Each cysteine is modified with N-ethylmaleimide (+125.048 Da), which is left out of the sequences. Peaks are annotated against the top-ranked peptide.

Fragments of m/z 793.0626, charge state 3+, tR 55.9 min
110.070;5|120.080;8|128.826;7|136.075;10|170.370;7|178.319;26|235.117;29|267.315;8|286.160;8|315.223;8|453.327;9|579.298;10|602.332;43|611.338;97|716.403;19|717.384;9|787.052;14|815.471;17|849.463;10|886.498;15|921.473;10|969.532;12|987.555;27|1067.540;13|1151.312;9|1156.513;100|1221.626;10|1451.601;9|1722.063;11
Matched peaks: 716.403 [y7], 815.471 [y8 +V], 987.555 [y10 +TA], 611.338 [y12(2+) +PH], 921.473 [y18(2+)], 1156.513 [b10], 602.332 [y12-H2O(2+)], 787.052 [precursor-H2O(3+)], 235.117 [int PH], 110.070 [Imm-H], 136.075 [Imm-Y]
Hits:
1) KDEYGSYVVDPHTAVGLSVANR [0.90]
Molecular formula: C104H161N29O35
Calculated monoisotopic mass: 2376.1710 Da
Precursor error: -2.1 ppm
Bonds covered: 5 of 21
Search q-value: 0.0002
Precursor neutral mass: 2376.166 Da

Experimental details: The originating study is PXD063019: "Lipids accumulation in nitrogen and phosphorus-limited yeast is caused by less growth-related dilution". Organisms in this study: Yarrowia lipolytica and Rhodotorula toruloides. The sample: strain: IFO0880; material: cells; method: label-free data-dependent acquisition, Orbitrap Fusion Lumos. Enzyme: trypsin. Acquired with HCD fragmentation.